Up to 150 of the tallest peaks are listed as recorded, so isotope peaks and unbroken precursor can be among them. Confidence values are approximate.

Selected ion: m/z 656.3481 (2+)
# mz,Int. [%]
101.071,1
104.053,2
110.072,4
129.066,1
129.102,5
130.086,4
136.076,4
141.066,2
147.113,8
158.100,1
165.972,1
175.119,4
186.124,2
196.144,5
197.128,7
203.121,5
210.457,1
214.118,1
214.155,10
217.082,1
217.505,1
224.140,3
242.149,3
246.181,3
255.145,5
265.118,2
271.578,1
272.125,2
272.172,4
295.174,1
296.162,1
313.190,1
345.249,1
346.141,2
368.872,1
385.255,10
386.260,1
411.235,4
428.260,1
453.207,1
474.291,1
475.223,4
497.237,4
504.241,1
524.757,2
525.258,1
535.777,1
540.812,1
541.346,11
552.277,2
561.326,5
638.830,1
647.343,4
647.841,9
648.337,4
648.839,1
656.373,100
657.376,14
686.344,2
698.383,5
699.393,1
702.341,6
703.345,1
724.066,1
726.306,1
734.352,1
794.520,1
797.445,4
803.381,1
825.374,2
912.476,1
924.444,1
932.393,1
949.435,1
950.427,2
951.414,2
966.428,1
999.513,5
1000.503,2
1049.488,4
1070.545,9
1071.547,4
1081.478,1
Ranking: {"QLASDVHSEVVK": "99%"}
Modified residues: none
Formula: C56H94N16O20
Precursor mass error: -1.1 ppm
Matched intensity: 36%
Backbone bonds with an ion: 10 of 11
Measured neutral mass: 1310.682 Da
Identified fragments:
- a(1), 101.071
- immonium H, 110.072
- y(1)-H2O, 129.102
- y(1)-NH3, 130.086
- y(1), 147.113
- a(2), 214.155
- int(SE), 217.082
- b(2)-H2O, 224.140
- b(2), 242.149
- y(2), 246.181
- b(3)-H2O, 295.174
- b(3)-NH3, 296.162
- b(3), 313.190
- y(3), 345.249
- int(VHSE), 453.207
- y(4), 474.291
- b(9)-H2O 2+, 475.223
- b(5)-H2O, 497.237
- b(10)-H2O 2+, 524.757
- b(10)-H2O 2+ isotope, 525.258
- y(10) 2+, 535.777
- y(5), 561.326
- precursor-H2O 2+, 647.343
- precursor-NH3 2+, 647.841
- precursor-NH3 2+ isotope, 648.337
- precursor-NH3 2+ 2nd isotope, 648.839
- y(6), 698.383
- b(7)-NH3, 734.352
- y(7), 797.445
- y(8), 912.476
- b(9)-H2O, 949.435
- b(9)-NH3, 950.427
- y(9), 999.513
- b(10)-NH3, 1049.488
- y(10), 1070.545
- y(10) isotope, 1071.547

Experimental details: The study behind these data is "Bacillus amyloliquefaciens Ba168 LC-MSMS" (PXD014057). Organism: Bacillus amyloliquefaciens. The sample: strain: Ba168 (CGMCC 6462); material: culture supernatant proteins; medium: inorganic nitrogen medium (glucose, ammonium sulfate); time: 72 h; extract: ammonium sulfate precipitate, tryptic digest. The protease used was trypsin. The spectra were recorded on Q Exactive.